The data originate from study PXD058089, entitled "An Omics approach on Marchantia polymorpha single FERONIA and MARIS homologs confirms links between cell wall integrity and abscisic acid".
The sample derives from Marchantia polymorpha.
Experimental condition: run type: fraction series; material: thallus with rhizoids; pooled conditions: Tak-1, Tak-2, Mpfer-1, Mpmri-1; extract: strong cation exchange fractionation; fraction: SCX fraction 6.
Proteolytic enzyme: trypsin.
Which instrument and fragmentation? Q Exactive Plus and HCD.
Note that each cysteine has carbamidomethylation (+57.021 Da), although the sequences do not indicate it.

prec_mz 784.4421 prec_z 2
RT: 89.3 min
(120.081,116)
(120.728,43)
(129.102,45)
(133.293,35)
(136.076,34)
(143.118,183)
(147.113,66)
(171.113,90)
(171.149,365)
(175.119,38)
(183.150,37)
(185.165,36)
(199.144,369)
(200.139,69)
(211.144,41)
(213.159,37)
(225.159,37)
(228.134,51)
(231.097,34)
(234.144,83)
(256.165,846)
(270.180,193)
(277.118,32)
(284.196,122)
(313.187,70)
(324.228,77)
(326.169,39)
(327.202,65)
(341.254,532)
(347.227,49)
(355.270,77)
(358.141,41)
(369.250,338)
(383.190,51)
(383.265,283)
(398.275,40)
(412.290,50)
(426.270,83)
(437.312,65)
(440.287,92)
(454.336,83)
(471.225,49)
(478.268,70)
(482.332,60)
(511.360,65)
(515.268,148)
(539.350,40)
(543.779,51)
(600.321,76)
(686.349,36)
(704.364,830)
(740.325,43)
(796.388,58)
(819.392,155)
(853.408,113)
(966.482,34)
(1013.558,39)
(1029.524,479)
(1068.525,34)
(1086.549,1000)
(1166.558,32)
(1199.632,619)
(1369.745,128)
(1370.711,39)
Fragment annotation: 129.10 (y1-H2O) | 143.12 (internal GI-CO) | 147.11 (y1) | 171.11 (internal GI) | 171.15 (a2) | 183.15 (internal PI-CO) | 199.14 (b2) | 211.14 (internal PI) | 234.14 (y2) | 256.17 (b3) | 270.18 (internal VGI) | 284.20 (internal GIL) | 326.17 (internal PID) | 341.25 (a4) | 347.23 (y3) | 358.14 (internal PEM) | 369.25 (b4) | 383.19 (internal GPID) | 383.27 (internal VGIL) | 454.34 (a5) | 471.23 (internal PEML) | 478.27 (y4) | 482.33 (b5) | 511.36 (a6) | 515.27 (y9++) | 539.35 (b6) | 543.78 (y10++) | 600.32 (y11++) | 686.35 (y6-H2O) | 704.36 (y6) | 819.39 (y7) | 1029.52 (y9) | 1068.53 (y10-H2O) | 1086.55 (y10) | 1199.63 (y11) | 1369.75 (y13)
Top candidate: VVGILGPIDPEMLSK
P(correct): 0.99
Mods: none
Chemical formula: C71H122N16O21S
Precursor mass error: +0.3 ppm
Bond coverage: 11 of 14
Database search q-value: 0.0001